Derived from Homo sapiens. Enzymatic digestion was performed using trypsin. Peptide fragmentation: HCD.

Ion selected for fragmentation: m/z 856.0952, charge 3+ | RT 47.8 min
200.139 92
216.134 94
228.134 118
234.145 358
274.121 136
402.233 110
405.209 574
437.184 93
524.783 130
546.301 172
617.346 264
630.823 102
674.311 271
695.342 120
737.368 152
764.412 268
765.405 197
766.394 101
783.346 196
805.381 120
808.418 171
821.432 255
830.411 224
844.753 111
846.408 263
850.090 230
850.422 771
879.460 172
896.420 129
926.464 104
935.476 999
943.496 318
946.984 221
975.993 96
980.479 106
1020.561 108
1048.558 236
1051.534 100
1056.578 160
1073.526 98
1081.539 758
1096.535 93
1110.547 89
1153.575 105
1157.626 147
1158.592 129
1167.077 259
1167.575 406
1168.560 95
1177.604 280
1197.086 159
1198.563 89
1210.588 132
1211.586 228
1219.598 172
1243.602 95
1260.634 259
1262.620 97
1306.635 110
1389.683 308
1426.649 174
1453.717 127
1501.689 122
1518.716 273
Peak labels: y2 +SK at 234.145 | y4 +GN at 405.209 | y7 +GPD at 674.311 | y8 +R at 830.411 | y9 +L at 943.496 | y10 +I at 1056.578 | y11 +T at 1157.626 | y12 +C at 1260.634 | y12++ at 630.823 | y13 +E at 1389.683 | y13++ at 695.342 | y14 +E at 1518.716 | b4 at 546.301 | b5 +A at 617.346 | b6 +F at 764.412 | b7 +G at 821.432 | b8 +N at 935.476 | b9 +I at 1048.558 | b9++ at 524.783 | b10 +E at 1177.604 | b11 +E at 1306.635 | b16++ at 946.984 | b19++ +GPD at 1081.539 | b21++ +GN at 1167.077 | b22++ +S at 1210.588 | y2-H2O at 216.134 | y9-NH3 at 926.464 | y12-NH3 at 1243.602 | y14-NH3 at 1501.689 | y22-NH3++ at 1197.086 | a9 at 1020.561 | parent-H2O+++ at 850.090 | parent-NH3+++ at 850.422 | int. NI-CO at 200.139 | int. NI at 228.134 | b21++ M+1 at 1167.575
Rank 1: RLFEAFGNIEECTILRGPDGNSK
Confidence in the match: 99%
Theoretical neutral mass: 2565.2646 Da; Error: -0.3 ppm; Bonds covered: 16 of 22; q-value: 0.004; Protein match: CUGBP Elav-like family member 4 (CELF4, Q9BZC1); Residues: 170-192; Species: Homo sapiens; Stretches of unproven order: R1-E4, G17-D19, G20-N21